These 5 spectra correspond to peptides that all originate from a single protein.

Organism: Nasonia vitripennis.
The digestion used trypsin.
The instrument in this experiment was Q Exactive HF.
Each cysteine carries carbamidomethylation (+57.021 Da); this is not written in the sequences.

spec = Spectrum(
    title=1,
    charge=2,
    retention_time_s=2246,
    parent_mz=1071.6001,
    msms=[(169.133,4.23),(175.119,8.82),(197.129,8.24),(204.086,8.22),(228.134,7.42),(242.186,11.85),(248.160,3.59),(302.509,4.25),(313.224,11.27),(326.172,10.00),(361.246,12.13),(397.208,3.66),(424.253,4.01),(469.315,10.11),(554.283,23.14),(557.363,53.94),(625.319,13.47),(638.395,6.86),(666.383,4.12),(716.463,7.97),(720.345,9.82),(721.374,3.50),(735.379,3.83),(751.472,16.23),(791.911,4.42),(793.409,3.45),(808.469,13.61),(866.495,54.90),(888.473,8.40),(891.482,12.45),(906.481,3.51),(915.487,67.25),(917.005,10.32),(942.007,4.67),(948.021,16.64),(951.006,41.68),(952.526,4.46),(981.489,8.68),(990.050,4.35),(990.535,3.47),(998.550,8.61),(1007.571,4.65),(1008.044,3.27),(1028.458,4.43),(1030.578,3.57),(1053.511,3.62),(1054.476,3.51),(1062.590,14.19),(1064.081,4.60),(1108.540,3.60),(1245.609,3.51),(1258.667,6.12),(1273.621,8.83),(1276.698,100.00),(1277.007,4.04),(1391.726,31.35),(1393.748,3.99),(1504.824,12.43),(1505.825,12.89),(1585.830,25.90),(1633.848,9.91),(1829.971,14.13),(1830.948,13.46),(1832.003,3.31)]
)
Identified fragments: 169.133 internal-PV-CO; 197.129 internal-PV; 242.186 b2; 248.160 y2; 313.224 b3; 326.172 internal-PVE; 361.246 y3; 397.208 internal-APVE; 554.283 internal-PVEID; 557.363 y5; 638.395 b6; 751.472 b7; 793.409 b15(2+); 808.469 y8; 866.495 b8; 891.482 b17(2+); 906.481 y17-H2O(2+); 915.487 y17(2+); 942.007 y18-H2O(2+); 948.021 b18(2+); 951.006 y18(2+); 998.550 b19(2+); 1062.590 parent-H2O(2+); 1258.667 y12-H2O; 1276.698 y12; 1504.824 y14; 1505.825 y14 M+1; 1585.830 b15; 1633.848 y15; 1829.971 y17
Proposed sequence: LKAPVEIDPNKEGGHPVLTK - 99%

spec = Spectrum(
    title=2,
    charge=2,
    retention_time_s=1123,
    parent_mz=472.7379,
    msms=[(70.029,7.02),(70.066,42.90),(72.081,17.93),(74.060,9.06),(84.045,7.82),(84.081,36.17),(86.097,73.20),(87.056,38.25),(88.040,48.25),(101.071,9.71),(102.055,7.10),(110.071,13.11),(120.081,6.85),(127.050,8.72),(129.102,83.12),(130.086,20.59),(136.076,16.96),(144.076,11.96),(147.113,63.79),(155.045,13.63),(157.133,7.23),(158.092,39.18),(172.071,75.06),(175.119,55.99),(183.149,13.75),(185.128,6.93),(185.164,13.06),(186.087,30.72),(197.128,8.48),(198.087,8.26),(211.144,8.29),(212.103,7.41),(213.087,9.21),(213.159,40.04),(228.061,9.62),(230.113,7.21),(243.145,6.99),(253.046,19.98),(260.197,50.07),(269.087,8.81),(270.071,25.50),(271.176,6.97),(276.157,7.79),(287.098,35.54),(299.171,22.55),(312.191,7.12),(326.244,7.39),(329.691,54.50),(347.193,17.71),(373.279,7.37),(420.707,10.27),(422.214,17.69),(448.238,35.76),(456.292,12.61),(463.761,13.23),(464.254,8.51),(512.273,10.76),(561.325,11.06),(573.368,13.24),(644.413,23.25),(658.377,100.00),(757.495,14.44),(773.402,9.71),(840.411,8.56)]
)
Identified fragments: 70.066 imm P; 74.060 imm T; 84.045 imm E-H2O; 84.081 imm K-NH3; 86.097 imm L/I; 87.056 a1; 88.040 imm D; 102.055 imm E; 129.102 y1-H2O; 130.086 y1-NH3; 144.076 a2; 147.113 y1; 155.045 b2-NH3; 172.071 b2; 183.149 internal-PI-CO; 211.144 internal-PI; 213.087 internal-DP; 269.087 b3-H2O; 270.071 b3-NH3; 276.157 y2; 287.098 b3; 312.191 internal-PIT; 329.691 y6(2+); 347.193 y3; 448.238 y4; 512.273 internal-PITAE; 561.325 y5; 658.377 y6; 773.402 y7
Proposed sequence: NGDPITAEK - 99%
Probable co-eluting peptide: NALAAINKK/2 at m/z 471.79, with 186.087 b2; 299.171 b3; 573.368 y5; 644.413 y6; 757.495 y7

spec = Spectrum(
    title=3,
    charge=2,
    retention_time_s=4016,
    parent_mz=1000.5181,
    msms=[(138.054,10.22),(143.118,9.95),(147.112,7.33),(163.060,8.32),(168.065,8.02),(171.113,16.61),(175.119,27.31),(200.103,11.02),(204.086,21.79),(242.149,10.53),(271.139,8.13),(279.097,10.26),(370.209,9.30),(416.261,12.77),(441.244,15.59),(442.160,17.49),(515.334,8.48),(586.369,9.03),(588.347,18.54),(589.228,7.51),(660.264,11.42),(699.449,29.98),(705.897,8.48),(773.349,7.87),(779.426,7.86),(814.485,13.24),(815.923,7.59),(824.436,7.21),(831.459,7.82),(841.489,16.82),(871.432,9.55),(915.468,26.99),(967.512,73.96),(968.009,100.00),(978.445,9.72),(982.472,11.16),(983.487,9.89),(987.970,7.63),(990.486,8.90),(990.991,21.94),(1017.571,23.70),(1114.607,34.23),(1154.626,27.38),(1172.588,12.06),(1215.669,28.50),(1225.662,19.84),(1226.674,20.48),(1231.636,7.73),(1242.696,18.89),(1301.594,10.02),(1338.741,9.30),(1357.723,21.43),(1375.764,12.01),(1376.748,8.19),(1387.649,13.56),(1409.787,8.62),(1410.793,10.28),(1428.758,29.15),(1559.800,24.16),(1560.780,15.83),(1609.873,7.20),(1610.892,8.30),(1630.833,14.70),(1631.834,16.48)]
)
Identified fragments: 143.118 a2; 171.113 b2; 175.119 y1; 242.149 b3; 271.139 internal-AQA; 370.209 b4; 416.261 y3; 441.244 b5; 515.334 y4; 586.369 y5; 699.449 y6; 814.485 y7; 815.923 y14(2+); 871.432 y15-NH3(2+); 915.468 y16(2+); 982.472 b10-H2O; 1114.607 y9; 1225.662 y10-NH3; 1226.674 y10-NH3 M+1; 1242.696 y10; 1301.594 b12; 1357.723 y11; 1428.758 y12; 1559.800 y13; 1630.833 y14; 1631.834 y14 M+1
Proposed sequence: AVAQAMADKNWDLAVQLR - 99%
Probable co-eluting peptide: DYYFALAHSVKDNLVSR/2 at m/z 999.51, with 279.097 b2; 442.160 b3; 588.347 y5; 589.228 b4; 660.264 b5; 773.349 b6; 1017.571 y9; 1154.626 y10; 1338.741 y12; 1409.787 y13

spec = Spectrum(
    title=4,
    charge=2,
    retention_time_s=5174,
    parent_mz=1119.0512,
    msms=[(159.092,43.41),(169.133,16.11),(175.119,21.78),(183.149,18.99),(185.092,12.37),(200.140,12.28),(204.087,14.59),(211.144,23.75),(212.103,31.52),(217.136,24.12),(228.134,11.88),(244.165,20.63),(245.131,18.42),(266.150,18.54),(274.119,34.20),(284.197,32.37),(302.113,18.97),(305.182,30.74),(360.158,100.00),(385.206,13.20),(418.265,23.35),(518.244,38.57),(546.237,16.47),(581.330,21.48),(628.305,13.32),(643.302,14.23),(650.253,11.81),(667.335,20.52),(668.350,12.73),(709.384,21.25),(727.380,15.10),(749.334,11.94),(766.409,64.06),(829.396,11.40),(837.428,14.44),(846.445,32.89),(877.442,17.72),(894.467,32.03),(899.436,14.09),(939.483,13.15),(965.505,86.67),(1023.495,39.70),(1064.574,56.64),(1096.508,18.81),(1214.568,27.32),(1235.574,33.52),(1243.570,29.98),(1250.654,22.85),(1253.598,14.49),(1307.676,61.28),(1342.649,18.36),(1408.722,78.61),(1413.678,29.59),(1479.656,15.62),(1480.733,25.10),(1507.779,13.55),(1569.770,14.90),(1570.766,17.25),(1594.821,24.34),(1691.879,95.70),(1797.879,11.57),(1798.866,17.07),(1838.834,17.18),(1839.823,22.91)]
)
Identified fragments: 159.092 imm W; 185.092 internal-PS; 217.136 a2; 245.131 b2; 274.119 internal-DW-CO; 302.113 internal-DW; 305.182 y3; 360.158 b3; 385.206 internal-PSVT; 418.265 y4; 518.244 a4; 546.237 b4; 581.330 y5; 628.305 internal-PSVTGW; 709.384 y7; 766.409 y8; 829.396 b7; 837.428 y17-H2O(2+); 846.445 y17(2+); 877.442 y9-NH3; 894.467 y9; 939.483 y18(2+); 965.505 y10; 1064.574 y11; 1250.654 y12; 1307.676 y13; 1408.722 y14; 1507.779 y15; 1594.821 y16; 1691.879 y17
Proposed sequence: LMDWPSVTGWVAQGGAYLGTK - 90%

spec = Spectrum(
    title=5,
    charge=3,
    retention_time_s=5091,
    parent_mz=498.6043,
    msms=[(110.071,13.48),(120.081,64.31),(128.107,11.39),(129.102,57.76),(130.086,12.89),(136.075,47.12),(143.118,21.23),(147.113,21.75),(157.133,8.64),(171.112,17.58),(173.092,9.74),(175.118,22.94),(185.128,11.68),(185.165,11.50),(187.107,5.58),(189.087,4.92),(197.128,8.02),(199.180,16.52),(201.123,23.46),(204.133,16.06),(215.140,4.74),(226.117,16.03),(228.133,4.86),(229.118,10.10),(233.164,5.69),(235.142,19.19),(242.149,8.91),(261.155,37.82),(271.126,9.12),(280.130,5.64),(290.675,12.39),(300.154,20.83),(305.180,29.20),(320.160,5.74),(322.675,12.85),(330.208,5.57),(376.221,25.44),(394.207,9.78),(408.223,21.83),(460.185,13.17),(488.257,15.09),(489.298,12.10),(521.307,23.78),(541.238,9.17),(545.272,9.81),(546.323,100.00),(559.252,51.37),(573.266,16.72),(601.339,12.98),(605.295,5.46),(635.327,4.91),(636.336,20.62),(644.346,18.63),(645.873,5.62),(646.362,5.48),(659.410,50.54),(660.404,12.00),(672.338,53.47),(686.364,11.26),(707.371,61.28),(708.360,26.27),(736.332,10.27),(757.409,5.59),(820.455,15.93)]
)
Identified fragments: 129.102 y1-H2O; 130.086 y1-NH3; 136.075 imm Y; 147.113 y1; 187.107 y2-NH3; 204.133 y2; 235.142 a2; 242.149 internal-GLA; 305.180 y3; 320.160 b3; 330.208 y7(2+); 376.221 y4; 489.298 y5; 546.323 y6; 659.410 y7; 736.332 b7
Proposed sequence: VYGIMDGVLGLATGK - 99%

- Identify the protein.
  ATP-dependent 6-phosphofructokinase (100115310, A0A7M7HAR5).

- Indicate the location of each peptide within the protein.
  NGDPITAEK (273-281), AVAQAMADKNWDLAVQLR (360-377), LKAPVEIDPNKEGGHPVLTK (394-413), VYGIMDGVLGLATGK (455-469), LMDWPSVTGWVAQGGAYLGTK (472-492).

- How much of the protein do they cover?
  Sequence coverage: 83/804 residues, 10%.